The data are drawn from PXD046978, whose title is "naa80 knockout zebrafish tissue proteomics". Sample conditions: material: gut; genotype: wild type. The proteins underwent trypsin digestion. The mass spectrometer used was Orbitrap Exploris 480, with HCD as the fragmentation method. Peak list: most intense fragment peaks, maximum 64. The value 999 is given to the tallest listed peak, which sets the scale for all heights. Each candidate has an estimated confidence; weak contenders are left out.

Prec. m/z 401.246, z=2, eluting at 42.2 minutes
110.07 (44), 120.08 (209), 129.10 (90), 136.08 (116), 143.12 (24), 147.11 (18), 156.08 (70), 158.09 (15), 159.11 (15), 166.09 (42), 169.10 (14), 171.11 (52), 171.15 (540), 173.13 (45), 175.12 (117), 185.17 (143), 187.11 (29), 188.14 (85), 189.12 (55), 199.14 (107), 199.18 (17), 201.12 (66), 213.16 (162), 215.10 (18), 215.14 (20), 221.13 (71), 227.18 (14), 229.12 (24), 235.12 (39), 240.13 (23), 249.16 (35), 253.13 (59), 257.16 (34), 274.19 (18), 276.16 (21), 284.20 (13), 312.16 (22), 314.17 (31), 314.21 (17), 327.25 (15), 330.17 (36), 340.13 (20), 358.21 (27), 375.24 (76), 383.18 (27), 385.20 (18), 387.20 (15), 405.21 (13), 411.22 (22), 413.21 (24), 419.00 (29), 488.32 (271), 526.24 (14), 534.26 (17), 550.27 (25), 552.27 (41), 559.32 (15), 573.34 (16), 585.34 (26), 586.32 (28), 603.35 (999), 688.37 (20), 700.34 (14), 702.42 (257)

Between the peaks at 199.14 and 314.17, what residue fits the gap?
Observed difference: 115.03. Matching residue: aspartate (D). Residue mass: 115.03.

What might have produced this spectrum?
VVDLTVR (99%)

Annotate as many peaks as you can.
{"y1-NH3": 158.09, "a2": 171.15, "internal-TV-CO": 173.13, "y1": 175.12, "internal-VD-CO": 187.11, "b2": 199.14, "internal-TV": 201.12, "internal-VD": 215.10, "internal-LT": 215.14, "internal-DL": 229.12, "y2-NH3": 257.16, "y2": 274.19, "internal-DLT-H2O": 312.16, "b3": 314.17, "internal-LTV": 314.21, "internal-DLT": 330.17, "y3-NH3": 358.21, "y3": 375.24, "y4": 488.32, "y5-H2O": 585.34, "y5-NH3": 586.32, "y5": 603.35, "y6": 702.42}

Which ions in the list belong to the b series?
b2 and b3.